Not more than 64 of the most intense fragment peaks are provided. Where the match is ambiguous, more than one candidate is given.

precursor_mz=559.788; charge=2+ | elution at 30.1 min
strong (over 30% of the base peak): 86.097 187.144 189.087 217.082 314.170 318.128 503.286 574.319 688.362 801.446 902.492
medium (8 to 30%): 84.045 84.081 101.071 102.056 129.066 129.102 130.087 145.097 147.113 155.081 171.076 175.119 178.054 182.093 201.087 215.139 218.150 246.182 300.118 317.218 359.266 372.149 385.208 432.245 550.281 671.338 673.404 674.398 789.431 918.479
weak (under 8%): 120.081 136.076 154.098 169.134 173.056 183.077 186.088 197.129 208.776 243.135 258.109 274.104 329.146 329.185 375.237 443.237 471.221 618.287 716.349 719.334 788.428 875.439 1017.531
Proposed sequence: TDTLNAADVAK
Probability: 0.99
Also possible: none
Monoisotopic mass: 1117.5615 Da
Matched intensity: 64%
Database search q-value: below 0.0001
Source protein: Protein-export membrane protein SecF (secF, A0A9R0UAL1)
Position in protein: 124-134
Protein's organism: Amycolatopsis mediterranei
Measured neutral mass: 1117.561 Da
Residues whose order the peaks leave open: T1-D2
Peak identities:
Imm-K-NH3: 84.081
Imm-L/I: 86.097
y1-H2O: 129.102
y1-NH3: 130.087
y1: 147.113
internal NA: 186.088
internal TL-CO: 187.144
a2: 189.087
internal TL-H2O: 197.129
internal TL: 215.139
b2: 217.082
y2: 218.150
internal AAD: 258.109
b3-H2O: 300.118
y3: 317.218
b3: 318.128
internal NAAD: 372.149
y4: 432.245
y9-NH3^2: 443.237
y5: 503.286
y6: 574.319
y7-NH3: 671.338
y7: 688.362
y8: 801.446
y9: 902.492

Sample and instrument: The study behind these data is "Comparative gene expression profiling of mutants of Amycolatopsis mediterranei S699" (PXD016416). Sample species: Amycolatopsis mediterranei S699. Conditions of this sample: material: cells. Cleavage enzyme: trypsin. Measurements were performed with Q Exactive as the instrument.